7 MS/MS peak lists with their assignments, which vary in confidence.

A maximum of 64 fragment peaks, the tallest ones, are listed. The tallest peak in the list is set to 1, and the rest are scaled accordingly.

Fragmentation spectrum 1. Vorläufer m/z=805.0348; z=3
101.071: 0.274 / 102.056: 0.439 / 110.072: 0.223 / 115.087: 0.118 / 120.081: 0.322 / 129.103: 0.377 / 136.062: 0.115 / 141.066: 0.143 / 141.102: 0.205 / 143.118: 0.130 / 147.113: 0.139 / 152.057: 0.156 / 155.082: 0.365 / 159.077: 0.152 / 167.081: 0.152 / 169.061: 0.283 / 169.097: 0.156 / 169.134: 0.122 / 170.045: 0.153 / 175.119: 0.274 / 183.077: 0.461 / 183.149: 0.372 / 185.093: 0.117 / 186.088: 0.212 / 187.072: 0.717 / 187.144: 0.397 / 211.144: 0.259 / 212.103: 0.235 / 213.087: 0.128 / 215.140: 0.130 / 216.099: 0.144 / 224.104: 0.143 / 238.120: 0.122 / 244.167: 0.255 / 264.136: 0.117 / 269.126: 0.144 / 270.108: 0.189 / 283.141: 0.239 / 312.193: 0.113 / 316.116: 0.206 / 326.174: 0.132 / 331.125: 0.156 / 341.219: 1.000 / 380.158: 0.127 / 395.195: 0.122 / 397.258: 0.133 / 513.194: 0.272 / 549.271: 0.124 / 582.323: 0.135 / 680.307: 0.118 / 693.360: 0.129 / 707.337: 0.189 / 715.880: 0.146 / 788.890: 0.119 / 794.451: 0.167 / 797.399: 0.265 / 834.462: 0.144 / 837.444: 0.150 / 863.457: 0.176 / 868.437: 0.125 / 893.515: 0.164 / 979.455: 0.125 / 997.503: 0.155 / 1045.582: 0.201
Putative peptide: (+42.01)-SGEPLTKVDS(+79.97)AVQGLEATS(+79.97)PPK, moderate; (+42.01)-SGEPLT(+79.97)KVDSAVQGLEATS(+79.97)PPK, very low; (+42.01)-SGEPLTKVDS(+79.97)AVQGLEAT(+79.97)SPPK, very low
Protein's organism: Neurospora crassa
Interpreted peaks for the first candidate: 341.219 = y(3), 187.072 = b(2), 102.056 = a(1), 129.103 = y(1)-H2O, 169.061 = b(2)-H2O, 101.071 = Q immonium, 244.167 = y(2), 316.116 = b(3), 159.077 = a(2), 837.444 = b(8)-NH3, 147.113 = y(1), 582.323 = y(6)-H3PO4, 979.455 = y(9), 680.307 = y(6), 312.193 = int. PLT

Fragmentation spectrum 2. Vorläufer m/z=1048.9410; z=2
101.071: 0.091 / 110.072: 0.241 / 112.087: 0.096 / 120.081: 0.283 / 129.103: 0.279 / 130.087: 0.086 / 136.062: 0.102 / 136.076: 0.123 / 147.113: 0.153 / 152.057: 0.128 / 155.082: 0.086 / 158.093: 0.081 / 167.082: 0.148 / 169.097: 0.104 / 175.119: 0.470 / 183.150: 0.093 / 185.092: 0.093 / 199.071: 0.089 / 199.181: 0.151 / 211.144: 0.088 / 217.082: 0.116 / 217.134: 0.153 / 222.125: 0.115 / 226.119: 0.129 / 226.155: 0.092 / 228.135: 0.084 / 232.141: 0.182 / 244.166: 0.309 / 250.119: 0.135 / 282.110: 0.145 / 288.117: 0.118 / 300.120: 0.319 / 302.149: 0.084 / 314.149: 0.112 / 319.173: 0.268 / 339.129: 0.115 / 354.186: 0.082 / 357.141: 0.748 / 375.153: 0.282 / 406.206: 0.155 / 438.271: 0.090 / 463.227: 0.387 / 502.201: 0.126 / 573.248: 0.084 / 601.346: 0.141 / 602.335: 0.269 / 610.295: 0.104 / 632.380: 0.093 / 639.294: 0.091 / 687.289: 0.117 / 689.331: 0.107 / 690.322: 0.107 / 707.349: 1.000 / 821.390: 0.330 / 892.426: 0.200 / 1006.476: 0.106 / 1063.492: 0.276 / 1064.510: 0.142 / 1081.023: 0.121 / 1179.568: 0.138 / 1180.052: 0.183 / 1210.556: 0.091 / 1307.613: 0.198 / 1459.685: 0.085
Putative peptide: (+42.01)-SSTGFTS(+79.97)PFGNANPFGSSGR, high; (+42.01)-SSTGFT(+79.97)SPFGNANPFGSSGR, very low
Mods: acetylation on the N-terminus and phosphorylation on S7
Chemical formula: C87H126N25O34P
Theoretical neutral mass: 2095.8637 Da
Mass error: +1.8 ppm
Protein's organism: Neurospora crassa
Interpreted peaks for the first candidate: 707.349 = y(7), 357.141 = b(4)-H2O, 175.119 = y(1), 463.227 = y(5), 821.390 = y(8), 300.120 = b(3)-H2O, 120.081 = F immonium, 375.153 = b(4), 1063.492 = y(11), 319.173 = y(3), 892.426 = y(9), 1307.613 = y(13), 232.141 = y(2), 406.206 = y(4), 217.082 = b(2), 689.331 = y(7)-H2O, 690.322 = y(7)-NH3, 1006.476 = y(10), 610.295 = y(6), 112.087 = R-NH3 immonium, 1210.556 = y(12), 199.071 = b(2)-H2O, 302.149 = y(3)-NH3, 158.093 = y(1)-NH3

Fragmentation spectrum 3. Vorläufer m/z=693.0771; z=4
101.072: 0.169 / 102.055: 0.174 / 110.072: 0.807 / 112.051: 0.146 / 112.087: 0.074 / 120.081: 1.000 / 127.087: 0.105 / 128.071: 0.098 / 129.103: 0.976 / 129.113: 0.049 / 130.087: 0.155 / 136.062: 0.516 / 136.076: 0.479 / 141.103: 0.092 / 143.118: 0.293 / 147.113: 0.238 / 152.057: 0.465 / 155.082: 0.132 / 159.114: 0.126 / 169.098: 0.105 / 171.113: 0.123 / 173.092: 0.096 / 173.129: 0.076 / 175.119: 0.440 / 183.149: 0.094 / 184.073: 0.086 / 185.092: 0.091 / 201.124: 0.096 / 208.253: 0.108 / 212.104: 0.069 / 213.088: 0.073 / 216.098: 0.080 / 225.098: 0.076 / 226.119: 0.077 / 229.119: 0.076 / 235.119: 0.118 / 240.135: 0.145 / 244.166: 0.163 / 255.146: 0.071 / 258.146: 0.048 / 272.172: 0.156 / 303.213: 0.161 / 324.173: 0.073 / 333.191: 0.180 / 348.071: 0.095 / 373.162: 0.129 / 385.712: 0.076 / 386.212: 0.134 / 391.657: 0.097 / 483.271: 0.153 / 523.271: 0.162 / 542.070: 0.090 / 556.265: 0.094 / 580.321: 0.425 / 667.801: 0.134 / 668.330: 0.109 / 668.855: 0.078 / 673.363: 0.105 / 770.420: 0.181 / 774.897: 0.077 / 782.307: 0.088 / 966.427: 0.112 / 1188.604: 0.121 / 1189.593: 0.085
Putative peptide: RAS(+79.97)VHNMNTSQFKPYGTPGSSGIPR, high
Mods: phosphorylation on S3
Chemical formula: C115H182N37O39PS
Theoretical neutral mass: 2768.2854 Da
Mass error: -2.2 ppm
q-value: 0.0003
Protein's organism: Neurospora crassa
Interpreted peaks: 120.081 = F immonium, 110.072 = H immonium, 136.076 = Y immonium, 175.119 = y(1), 770.420 = y(8), 101.072 = Q immonium, 272.172 = y(2), 240.135 = int. SGI-H2O, 373.162 = b(6)^2, 1188.604 = y(12), 673.363 = y(7), 385.712 = y(8)^2, 112.087 = R-NH3 immonium, 324.173 = b(6)-H3PO4^2, 255.146 = y(2)-NH3, 129.113 = a(1), 258.146 = int. SGI

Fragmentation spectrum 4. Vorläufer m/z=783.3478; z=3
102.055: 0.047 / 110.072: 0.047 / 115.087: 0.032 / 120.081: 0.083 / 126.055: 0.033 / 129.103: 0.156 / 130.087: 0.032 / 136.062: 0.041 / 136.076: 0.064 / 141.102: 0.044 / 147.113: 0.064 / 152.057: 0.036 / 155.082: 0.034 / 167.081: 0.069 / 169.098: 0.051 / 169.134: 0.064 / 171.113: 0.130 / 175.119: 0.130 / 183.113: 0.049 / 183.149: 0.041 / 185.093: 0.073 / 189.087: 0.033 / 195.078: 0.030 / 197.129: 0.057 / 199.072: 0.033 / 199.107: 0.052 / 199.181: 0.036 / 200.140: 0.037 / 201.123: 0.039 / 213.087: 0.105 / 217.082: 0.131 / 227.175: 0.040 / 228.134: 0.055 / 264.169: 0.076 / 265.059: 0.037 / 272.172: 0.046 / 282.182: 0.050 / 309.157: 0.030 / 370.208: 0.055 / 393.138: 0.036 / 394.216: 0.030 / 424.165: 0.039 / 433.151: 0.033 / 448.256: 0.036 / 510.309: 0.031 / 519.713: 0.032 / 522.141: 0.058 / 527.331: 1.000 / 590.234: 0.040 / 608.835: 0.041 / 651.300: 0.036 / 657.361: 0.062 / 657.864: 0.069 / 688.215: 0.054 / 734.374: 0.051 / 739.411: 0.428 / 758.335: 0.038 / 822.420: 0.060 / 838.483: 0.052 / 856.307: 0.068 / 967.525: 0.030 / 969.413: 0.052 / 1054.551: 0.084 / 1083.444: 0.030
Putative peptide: GGIPS(+79.97)PC(+57.02)PS(+79.97)PAISEVPDPLAAR, high
Mods: phosphorylation on S5, carbamidomethylation on C7 and phosphorylation on S9
Chemical formula: C95H156N26O37P2S
Theoretical neutral mass: 2347.0321 Da
Mass error: -4.5 ppm
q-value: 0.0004
Protein's organism: Neurospora crassa
Interpreted peaks: 527.331 = y(5), 739.411 = y(7), 217.082 = int. SE, 171.113 = int. GI, 175.119 = y(1), 213.087 = int. PD, 1054.551 = y(10), 264.169 = y(5)^2, 185.093 = int. PD-CO, 169.134 = int. VP-CO, 522.141 = int. PS(+79.97)PC(+57.02), 197.129 = int. VP, 370.208 = y(7)^2, 228.134 = b(3), 838.483 = y(8), 169.098 = int. PA, 282.182 = int. PAI, 183.113 = int. IS-H2O, 102.055 = E immonium, 141.102 = int. PA-CO, 201.123 = int. IS, 200.140 = a(3), 265.059 = int. PS(+79.97), 651.300 = b(7)-H3PO4, 189.087 = int. SE-CO, 433.151 = int. PS(+79.97)PA, 199.072 = int. SE-H2O, 510.309 = y(5)-NH3, 967.525 = y(9), 1083.444 = b(11)-H3PO4, 394.216 = b(5)-H3PO4

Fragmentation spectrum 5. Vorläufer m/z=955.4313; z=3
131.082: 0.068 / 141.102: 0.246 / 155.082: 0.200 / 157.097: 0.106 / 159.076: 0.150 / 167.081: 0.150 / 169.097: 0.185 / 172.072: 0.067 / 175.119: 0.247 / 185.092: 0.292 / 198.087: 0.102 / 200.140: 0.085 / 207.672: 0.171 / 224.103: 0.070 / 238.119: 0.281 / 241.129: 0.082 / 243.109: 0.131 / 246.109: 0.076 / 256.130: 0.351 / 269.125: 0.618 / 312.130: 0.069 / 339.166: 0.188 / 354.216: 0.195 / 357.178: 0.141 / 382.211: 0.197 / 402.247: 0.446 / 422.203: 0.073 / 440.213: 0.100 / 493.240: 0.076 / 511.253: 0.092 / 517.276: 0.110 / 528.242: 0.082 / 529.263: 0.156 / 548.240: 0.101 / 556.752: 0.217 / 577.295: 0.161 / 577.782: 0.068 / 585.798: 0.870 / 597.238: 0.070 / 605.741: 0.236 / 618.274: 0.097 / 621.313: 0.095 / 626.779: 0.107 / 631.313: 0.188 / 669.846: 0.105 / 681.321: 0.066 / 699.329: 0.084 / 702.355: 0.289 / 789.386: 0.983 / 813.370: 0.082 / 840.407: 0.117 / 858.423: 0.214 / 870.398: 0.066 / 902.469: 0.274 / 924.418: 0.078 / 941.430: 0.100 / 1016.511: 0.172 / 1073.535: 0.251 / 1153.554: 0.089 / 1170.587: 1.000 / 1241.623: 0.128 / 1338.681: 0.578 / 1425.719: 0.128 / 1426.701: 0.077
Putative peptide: PSATTAS(+79.97)TNGANGASASPAPGNLSANDNIR, moderate; PSATTAST(+79.97)NGANGASASPAPGNLSANDNIR, very low
Protein's organism: Neurospora crassa
Interpreted peaks for the first candidate: 1170.587 = y(11), 789.386 = y(7), 585.798 = y(11)^2, 269.125 = int. PGN, 1338.681 = y(13), 402.247 = y(3), 256.130 = b(3), 185.092 = b(2), 702.355 = y(6), 238.119 = b(3)-H2O, 902.469 = y(8), 1073.535 = y(10), 175.119 = y(1), 141.102 = int. PA-CO, 155.082 = int. PG, 382.211 = int. PGNL, 631.313 = y(5), 339.166 = b(4)-H2O, 169.097 = int. PA, 1016.511 = y(9), 529.263 = b(6), 167.081 = b(2)-H2O, 159.076 = int. SA, 357.178 = b(4), 243.109 = int. NGA, 1241.623 = y(12), 1425.719 = y(14), 517.276 = y(4), 157.097 = a(2), 669.846 = y(13)^2, 440.213 = b(5)-H2O, 941.430 = b(11)-H3PO4, 621.313 = y(12)^2, 511.253 = b(6)-H2O, 1153.554 = y(11)-NH3, 699.329 = b(8)-H3PO4, 813.370 = b(9)-H3PO4, 246.109 = int. SAS, 131.082 = int. SA-CO, 172.072 = int. NG, 870.398 = b(10)-H3PO4

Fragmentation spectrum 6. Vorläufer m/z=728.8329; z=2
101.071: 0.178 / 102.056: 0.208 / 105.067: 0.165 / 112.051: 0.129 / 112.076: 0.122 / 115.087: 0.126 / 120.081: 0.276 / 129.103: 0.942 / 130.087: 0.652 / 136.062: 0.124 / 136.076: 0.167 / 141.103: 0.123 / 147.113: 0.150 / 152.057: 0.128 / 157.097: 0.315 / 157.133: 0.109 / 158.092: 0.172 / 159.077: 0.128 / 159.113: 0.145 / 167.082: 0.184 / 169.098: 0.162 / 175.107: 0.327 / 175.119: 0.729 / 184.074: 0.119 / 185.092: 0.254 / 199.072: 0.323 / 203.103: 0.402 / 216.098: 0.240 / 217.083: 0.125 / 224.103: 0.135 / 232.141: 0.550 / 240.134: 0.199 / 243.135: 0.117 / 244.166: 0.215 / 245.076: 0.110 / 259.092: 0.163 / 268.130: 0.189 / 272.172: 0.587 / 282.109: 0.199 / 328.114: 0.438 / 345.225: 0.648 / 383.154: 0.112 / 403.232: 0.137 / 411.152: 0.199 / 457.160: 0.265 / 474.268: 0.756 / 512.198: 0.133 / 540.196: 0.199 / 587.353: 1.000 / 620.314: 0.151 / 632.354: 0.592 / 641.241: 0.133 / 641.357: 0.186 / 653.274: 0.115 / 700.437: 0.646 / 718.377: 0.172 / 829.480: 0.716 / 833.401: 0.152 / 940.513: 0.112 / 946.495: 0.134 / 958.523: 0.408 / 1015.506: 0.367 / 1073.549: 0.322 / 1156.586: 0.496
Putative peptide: TTT(+79.97)DEEIIELGR, high
Mods: phosphorylation on T3
Chemical formula: C57H98N15O27P
Theoretical neutral mass: 1455.6494 Da
Mass error: +1.3 ppm
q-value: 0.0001
Protein's organism: Neurospora crassa
Interpreted peaks: 587.353 = y(5), 474.268 = y(4), 175.119 = y(1), 829.480 = y(7), 345.225 = y(3), 700.437 = y(6), 232.141 = y(2), 1156.586 = y(10)-H3PO4, 958.523 = y(8), 203.103 = b(2), 175.107 = a(2), 1073.549 = y(9), 185.092 = b(2)-H2O, 102.056 = E immonium, 158.092 = y(1)-NH3, 259.092 = int. EE, 217.083 = int. DE-CO, 243.135 = int. EI, 940.513 = y(8)-H2O, 245.076 = int. DE

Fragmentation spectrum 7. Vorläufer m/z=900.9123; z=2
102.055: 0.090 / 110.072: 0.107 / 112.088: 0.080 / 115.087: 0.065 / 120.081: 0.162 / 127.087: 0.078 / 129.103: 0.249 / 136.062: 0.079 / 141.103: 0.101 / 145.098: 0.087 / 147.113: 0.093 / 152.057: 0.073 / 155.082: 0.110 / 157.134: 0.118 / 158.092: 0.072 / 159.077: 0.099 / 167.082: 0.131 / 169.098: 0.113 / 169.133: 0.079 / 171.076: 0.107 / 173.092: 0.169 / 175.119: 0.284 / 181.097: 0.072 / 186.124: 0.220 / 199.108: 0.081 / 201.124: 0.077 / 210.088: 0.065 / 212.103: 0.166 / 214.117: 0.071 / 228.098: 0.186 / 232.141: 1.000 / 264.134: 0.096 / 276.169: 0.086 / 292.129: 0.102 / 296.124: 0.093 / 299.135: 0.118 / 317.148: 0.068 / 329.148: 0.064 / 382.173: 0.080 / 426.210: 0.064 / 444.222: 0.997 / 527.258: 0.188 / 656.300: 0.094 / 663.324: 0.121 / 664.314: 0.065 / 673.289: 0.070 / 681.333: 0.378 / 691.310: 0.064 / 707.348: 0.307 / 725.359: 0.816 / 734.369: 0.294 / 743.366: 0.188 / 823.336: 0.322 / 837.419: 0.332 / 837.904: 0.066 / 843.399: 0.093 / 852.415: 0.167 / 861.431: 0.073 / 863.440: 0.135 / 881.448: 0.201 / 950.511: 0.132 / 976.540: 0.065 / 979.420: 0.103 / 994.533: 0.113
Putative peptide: ATGSTSGFLGVPTT(+79.97)PDGR, high
Mods: phosphorylation on T14
Chemical formula: C73H118N21O30P
Theoretical neutral mass: 1799.8091 Da
Mass error: +0.5 ppm
Protein's organism: Neurospora crassa
Interpreted peaks: 232.141 = y(2), 444.222 = y(4), 725.359 = y(7)-H3PO4, 823.336 = y(7), 175.119 = y(1), 881.448 = y(9)-H3PO4, 527.258 = y(5)-H3PO4, 173.092 = b(2), 212.103 = b(3)-H2O, 120.081 = F immonium, 299.135 = b(4)-H2O, 994.533 = y(10)-H3PO4, 155.082 = b(2)-H2O, 979.420 = y(9), 292.129 = int. SGF, 159.077 = int. TG, 145.098 = a(2), 199.108 = int. PT, 112.088 = R-NH3 immonium, 181.097 = int. PT-H2O, 158.092 = y(1)-NH3, 317.148 = b(4), 691.310 = b(8)-H2O, 426.210 = y(4)-H2O

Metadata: Sample species: Neurospora crassa. For digestion, trypsin was used. Spectrometer: Q Exactive.